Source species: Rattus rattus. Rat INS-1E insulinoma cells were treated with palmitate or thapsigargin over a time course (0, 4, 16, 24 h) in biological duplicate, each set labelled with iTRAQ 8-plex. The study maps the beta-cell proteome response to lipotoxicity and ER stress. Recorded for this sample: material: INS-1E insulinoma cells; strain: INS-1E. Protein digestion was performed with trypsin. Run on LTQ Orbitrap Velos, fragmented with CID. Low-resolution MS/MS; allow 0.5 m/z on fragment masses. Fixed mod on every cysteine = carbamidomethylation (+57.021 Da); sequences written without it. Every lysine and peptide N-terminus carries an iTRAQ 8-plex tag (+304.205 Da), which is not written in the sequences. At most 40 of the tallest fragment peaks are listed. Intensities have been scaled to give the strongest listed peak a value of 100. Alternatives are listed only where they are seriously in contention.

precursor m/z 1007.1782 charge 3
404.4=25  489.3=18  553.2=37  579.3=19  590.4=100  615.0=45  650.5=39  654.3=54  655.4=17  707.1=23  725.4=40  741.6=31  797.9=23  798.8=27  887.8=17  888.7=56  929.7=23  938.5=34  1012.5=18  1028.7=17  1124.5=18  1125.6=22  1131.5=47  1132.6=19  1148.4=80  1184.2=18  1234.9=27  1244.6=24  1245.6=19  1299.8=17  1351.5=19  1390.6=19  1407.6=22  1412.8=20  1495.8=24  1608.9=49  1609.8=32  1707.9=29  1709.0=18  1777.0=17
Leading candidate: SVVPGGGAVEAALSIYLENYATSM(+15.99)GSR
Match probability: 90%
Competing matches: n/a
Modifications: oxidation on M24
Molecular formula: C124[13C]7H211N34[15N]O44S
Precursor mass error: -4.9 ppm
Share of listed intensity explained: 66%
Peaks accounted for: 553.2 y5, 590.4 b3, 615.0 b11^2, 650.5 b12^2, 654.3 y6, 655.4 y6+i, 707.1 b13^2, 725.4 y7, 741.6 b14-H2O^2, 797.9 b15-H2O^2, 888.7 b16^2, 929.7 b8, 1028.7 b9, 1131.5 y10, 1132.6 y10+i, 1148.4 b20^2, 1244.6 y11, 1245.6 y11+i, 1299.8 b12, 1351.5 b24^2, 1390.6 y12-NH3, 1407.6 y12, 1412.8 b13